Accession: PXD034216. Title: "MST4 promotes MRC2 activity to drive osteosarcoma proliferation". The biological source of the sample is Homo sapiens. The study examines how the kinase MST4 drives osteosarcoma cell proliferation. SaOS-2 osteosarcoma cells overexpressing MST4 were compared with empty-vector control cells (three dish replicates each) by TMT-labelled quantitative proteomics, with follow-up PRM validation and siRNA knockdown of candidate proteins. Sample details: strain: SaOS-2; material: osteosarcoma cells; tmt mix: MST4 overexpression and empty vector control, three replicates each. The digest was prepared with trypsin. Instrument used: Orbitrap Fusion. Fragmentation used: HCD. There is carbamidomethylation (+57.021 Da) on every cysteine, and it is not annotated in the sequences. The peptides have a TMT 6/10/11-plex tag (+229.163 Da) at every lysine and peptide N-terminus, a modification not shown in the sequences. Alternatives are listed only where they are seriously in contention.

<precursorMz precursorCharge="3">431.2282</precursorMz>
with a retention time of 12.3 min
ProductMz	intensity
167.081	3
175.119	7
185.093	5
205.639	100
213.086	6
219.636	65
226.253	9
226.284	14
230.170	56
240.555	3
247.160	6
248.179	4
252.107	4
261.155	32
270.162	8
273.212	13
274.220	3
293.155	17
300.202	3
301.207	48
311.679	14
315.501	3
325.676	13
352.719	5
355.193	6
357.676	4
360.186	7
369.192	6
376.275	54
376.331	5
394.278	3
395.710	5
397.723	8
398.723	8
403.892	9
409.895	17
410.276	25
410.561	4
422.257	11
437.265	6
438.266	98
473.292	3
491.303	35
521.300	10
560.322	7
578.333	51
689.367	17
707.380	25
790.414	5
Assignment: AHM(+15.99)ESDK - confident
PTMs: oxidation on M3; Error: -1.2 ppm; Matched intensity: 60%; Cleavages seen: 6 of 6; Source protein: Nuclear pore complex protein Nup98-Nup96 (NUP98, P52948); Residues: 1624-1630; Protein's organism: Homo sapiens; Neutral mass: 1290.663 Da; Residues whose order the peaks leave open: none
Fragment ions:
438.266: b2
219.636: b2 2+
230.170: intact tag
376.275: y1
578.333: y3
301.207: b1
491.303: y2
707.380: y4
409.895: prec-CH4SO 3+
293.155: b3 2+
689.367: y4-H2O
273.212: a1
521.300: b3-CH4SO
560.322: y3-H2O
790.414: y5-CH4SO
357.676: b4 2+
473.292: y2-H2O